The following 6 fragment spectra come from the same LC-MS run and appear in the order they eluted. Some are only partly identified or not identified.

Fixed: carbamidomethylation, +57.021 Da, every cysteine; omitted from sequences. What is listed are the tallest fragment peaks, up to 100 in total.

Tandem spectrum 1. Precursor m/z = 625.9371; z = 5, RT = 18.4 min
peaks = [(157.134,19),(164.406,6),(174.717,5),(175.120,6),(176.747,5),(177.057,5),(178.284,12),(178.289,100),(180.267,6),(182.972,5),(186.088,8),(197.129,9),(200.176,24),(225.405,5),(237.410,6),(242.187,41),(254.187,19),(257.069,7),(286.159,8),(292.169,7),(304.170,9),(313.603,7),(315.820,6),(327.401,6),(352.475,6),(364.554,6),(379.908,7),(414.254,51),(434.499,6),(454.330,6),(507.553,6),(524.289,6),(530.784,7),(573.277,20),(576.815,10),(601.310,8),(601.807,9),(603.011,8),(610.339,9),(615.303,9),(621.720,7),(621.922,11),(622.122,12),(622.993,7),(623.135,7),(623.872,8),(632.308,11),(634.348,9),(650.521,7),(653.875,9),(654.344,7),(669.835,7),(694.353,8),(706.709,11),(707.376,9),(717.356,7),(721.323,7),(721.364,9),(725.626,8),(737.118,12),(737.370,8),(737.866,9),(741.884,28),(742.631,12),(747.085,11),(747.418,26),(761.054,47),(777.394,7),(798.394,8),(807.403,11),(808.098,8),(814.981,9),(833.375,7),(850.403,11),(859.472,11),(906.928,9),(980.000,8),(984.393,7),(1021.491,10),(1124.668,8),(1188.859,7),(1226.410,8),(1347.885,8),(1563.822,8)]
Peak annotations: -
Possible peptides: none found
Precursor neutral mass: 3124.649 Da

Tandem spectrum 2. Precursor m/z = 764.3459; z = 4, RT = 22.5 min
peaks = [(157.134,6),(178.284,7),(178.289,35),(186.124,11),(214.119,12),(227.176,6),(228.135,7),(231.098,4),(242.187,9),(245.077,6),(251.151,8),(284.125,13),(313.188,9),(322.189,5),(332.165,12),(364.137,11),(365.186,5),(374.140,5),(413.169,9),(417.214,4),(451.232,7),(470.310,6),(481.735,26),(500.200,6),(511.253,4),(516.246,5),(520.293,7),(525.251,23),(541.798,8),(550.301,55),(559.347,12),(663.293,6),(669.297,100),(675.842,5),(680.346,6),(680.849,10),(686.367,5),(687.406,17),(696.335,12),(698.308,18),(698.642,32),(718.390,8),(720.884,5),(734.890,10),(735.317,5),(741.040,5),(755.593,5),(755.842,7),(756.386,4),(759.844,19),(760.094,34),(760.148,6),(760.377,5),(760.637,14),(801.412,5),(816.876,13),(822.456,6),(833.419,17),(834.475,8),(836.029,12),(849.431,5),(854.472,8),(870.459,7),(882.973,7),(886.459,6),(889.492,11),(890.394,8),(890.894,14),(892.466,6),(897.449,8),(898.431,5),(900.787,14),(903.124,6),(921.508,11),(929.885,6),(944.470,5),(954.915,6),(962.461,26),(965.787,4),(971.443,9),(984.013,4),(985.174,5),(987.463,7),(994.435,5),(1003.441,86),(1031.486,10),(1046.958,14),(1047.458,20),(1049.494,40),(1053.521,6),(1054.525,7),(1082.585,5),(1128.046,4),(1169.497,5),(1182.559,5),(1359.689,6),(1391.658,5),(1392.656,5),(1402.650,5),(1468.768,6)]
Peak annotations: y17+++ 669.297, y17++ 1003.441, b5 550.301, b10 1049.494, prec-NH3++++ 760.094, y18+++ iso1 698.642, b9++ 481.735, b9 962.461, b10++ 525.251, y18++ iso1 1047.458, prec-H2O++++ 759.844, y18+++ 698.308, b8 833.419, y18++ 1046.958, y15++ iso1 890.894, y14++ 816.876, internal-PAD 284.125, b22+++ 836.029, b10-H2O 1031.486, y17-CH4SO++ 971.443, internal-PADE 413.169, y15++ 890.394, b7 718.390, b2 251.151, b4 451.232, y9 iso1 1054.525, y9 1053.521, internal-DE 245.077, y16++ 954.915, internal-PADES 500.200, y3 365.186, y6 686.367, y17-H2O++ 994.435, y7 849.431, y12 1402.650, b10-H2O++ 516.246, internal-PEM(ox) 374.140, y10 1182.559, b3 322.189, b8++ 417.214, internal-TE 231.098
Possible peptides:
1. IHAEVPADESPEM(ox)TEGYEGFYHLASMK | 99%
PTMs: oxidation on M13
Elemental formula: C134H196N32O46S2
Bond coverage: 18 of 26
Precursor neutral mass: 3053.354 Da

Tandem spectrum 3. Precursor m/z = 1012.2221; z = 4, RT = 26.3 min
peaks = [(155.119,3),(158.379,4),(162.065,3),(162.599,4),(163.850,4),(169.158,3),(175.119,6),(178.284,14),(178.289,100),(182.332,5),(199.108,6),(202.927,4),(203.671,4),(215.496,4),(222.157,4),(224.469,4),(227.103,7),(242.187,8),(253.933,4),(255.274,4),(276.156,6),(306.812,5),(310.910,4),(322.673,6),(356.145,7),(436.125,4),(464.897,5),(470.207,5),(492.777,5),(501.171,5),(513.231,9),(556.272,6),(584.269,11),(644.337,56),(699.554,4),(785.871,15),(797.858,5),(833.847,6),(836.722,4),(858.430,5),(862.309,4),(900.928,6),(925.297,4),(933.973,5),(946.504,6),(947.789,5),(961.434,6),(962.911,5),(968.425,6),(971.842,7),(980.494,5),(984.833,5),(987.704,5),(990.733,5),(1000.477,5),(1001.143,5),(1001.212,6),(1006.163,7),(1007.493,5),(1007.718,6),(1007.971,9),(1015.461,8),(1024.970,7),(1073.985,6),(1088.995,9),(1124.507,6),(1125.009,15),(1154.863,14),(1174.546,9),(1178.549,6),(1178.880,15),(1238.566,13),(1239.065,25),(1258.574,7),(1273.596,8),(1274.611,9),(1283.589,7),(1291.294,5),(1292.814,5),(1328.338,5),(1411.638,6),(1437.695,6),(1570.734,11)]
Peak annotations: y5 644.337, b22++ iso1 1239.065, b20++ iso1 1125.009, y31+++ iso1 1178.880, y14++ 785.871, y30+++ 1154.863, b22++ 1238.566, b6 584.269, y14 1570.734, prec-NH3++++ 1007.971, b5 513.231, b19++ 1088.995, y11 1273.596, b18-H2O++ 1015.461, internal-PEE 356.145, y31+++ 1178.549, b20++ 1124.507, b13 1411.638, prec-H2O++++ 1007.718, y2 276.156, a6 556.272, y5++ 322.673, b2 199.108, y7 858.430
Possible peptides:
1. TPEGQAPEEIIMDQHEEIEAVEPEASAEQVDPRDEK | 90%
PTMs: none
Elemental formula: C169H265N45O68S
Bond coverage: 11 of 35
Precursor neutral mass: 4044.859 Da

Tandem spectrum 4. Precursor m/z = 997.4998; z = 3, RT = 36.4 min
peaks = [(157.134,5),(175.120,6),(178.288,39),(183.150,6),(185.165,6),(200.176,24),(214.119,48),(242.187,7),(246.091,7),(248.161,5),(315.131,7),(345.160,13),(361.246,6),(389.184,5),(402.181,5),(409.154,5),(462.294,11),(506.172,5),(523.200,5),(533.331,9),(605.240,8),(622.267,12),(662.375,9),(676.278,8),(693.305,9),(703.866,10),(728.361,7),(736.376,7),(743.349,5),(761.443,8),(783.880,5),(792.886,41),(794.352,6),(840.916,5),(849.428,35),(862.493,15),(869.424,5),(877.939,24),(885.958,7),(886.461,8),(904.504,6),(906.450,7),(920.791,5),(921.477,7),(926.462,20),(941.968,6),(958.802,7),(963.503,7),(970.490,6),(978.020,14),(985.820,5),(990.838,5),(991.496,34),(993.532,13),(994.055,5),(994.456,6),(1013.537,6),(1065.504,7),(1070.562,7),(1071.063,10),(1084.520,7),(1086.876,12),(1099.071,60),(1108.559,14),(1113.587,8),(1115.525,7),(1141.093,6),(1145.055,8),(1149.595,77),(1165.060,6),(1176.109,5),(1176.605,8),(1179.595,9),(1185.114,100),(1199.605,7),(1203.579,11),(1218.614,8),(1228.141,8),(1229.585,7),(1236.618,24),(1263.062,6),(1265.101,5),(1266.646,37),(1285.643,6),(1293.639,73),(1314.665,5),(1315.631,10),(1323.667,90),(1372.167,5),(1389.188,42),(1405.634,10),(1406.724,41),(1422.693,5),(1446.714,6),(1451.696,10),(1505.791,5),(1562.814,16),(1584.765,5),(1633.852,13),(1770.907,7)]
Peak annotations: y25++ 1185.114, y28++ 1323.667, y24++ 1149.595, y13 1293.639, y23++ 1099.071, b2 214.119, y29++ 1389.188, b17++ 792.886, y14 1406.724, y26++ 1266.646, b18++ 849.428, prec-H2O+++ 991.496, y12 1236.618, b19++ 877.939, y29+++ 926.462, y16 1562.814, y8 862.493, y10 1108.559, y20++ 978.020, y17 1633.852, b3 345.160, y9 993.532, b6 622.267, y4 462.294, y14++ 703.866, y22++ iso1 1071.063, b28++ 1315.631, b7 693.305, y6 662.375, y5 533.331, y11 1179.595, y25-NH3++ 1176.605, y12-H2O 1218.614, y18++ iso1 886.461, b7-NH3 676.278, b6-NH3 605.240, y7 761.443, y19++ 921.477, b26++ 1229.585, b24++ 1115.525, y18 1770.907, b20++ 906.450, y22++ 1070.562, internal-NM 246.091, y18++ 885.958, y21++ 1013.537, b21++ 941.968, b8 794.352, y3 361.246, b25++ 1165.060, b4 402.181, b27++ 1265.101, y2 248.161, b29++ 1372.167, b17 1584.765, b30++ 1422.693, b17-H2O++ 783.880, internal-MGGY 409.154, b16++ 743.349, y25-H2O++ 1176.109, y28-H2O++ 1314.665, b18-NH3++ 840.916, y15 1505.791, b19-NH3++ 869.424
Possible peptides:
1. VNMGGYATGNALAHAGVIGGADMTVEATLTK | 99%
PTMs: none
Elemental formula: C127H208N36O43S2
Bond coverage: 29 of 30
Precursor neutral mass: 2989.478 Da

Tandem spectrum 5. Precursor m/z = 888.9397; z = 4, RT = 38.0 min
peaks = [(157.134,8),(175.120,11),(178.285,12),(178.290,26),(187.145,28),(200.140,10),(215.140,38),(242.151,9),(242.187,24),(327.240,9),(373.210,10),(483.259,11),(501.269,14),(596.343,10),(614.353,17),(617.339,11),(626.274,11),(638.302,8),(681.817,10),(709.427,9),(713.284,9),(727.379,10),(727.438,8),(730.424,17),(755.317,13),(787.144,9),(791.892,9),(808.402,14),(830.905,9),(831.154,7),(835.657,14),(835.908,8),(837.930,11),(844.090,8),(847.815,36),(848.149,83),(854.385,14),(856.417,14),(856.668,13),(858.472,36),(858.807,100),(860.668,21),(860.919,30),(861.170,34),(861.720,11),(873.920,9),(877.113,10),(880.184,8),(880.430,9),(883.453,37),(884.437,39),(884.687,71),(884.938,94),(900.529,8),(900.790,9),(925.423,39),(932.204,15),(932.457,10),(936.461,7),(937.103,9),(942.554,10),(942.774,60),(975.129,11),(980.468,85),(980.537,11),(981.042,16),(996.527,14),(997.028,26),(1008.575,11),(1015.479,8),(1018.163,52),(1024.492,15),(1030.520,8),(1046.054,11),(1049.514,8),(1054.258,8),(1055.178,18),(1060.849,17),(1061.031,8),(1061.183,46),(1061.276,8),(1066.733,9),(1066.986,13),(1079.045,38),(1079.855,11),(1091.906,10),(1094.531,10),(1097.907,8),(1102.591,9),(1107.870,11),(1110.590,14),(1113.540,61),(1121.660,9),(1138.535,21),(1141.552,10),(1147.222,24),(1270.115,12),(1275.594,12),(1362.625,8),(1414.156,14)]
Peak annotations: prec-NH3++++ iso1 884.938, y25+++ 980.468, prec-NH3++++ 884.687, y29+++ 1113.540, y24+++ 942.774, y26+++ 1018.163, y27+++ iso1 1061.183, y7 925.423, prec-H2O++++ 884.437, y19++ 1079.045, b2 215.140, y30++++ iso2 861.170, y30++++ iso1 860.919, a2 187.145, y30+++ 1147.222, y30++++ 860.668, y9 1138.535, b6 614.353, y27+++ 1060.849, y8 1024.492, b5 501.269, y21+++ 808.402, y6 854.385, y5 755.317, y10 1275.594, y4 626.274, b5-H2O 483.259, y1 175.120, y28+++ 1094.531, b6-H2O 596.343, b4 373.210, y11++ 681.817, y15++ 873.920, internal-QL 242.151, b7-H2O 709.427, b7 727.438, y10++ 638.302, y11 1362.625, y18++ 1030.520
Possible peptides:
1. ITGTQLLCQDEHPSLLAALESHNVAVEYQCR | 99%
PTMs: only the fixed ones
Elemental formula: C151H242N44O51S2
Bond coverage: 20 of 30
Precursor neutral mass: 3551.730 Da

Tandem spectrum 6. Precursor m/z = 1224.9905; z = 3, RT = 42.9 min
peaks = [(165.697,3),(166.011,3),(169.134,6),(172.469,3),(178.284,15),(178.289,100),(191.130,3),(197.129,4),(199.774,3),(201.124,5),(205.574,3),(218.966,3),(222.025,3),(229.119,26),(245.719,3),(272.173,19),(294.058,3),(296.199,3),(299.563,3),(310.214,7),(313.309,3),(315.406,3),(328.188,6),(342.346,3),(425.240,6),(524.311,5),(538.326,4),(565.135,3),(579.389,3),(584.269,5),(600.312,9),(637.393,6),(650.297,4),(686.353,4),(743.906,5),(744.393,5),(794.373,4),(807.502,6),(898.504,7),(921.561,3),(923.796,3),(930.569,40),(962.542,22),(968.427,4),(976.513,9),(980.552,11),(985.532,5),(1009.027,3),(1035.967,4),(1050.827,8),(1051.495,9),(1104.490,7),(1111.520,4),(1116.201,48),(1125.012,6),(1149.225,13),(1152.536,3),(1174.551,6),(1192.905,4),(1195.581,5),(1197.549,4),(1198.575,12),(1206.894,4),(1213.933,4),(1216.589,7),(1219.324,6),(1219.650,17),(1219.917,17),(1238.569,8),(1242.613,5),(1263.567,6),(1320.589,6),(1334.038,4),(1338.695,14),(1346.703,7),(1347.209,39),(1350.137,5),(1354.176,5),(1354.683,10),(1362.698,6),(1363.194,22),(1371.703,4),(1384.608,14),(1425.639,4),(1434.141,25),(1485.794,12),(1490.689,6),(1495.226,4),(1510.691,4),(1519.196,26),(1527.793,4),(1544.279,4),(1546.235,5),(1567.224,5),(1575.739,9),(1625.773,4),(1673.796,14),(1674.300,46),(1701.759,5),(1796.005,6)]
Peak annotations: -
Possible peptides: unidentified
Precursor neutral mass: 3671.950 Da

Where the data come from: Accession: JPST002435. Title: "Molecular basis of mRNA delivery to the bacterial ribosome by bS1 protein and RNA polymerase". Material from Escherichia coli was analysed. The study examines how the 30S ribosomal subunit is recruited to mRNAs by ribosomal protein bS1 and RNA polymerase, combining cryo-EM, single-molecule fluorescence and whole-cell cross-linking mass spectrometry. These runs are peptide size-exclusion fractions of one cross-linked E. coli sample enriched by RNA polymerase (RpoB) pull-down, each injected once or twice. Recorded for this sample: fraction: peptide SEC fraction 6. Digestion was done with trypsin. Instrument: Orbitrap Fusion Lumos (fragmentation by HCD).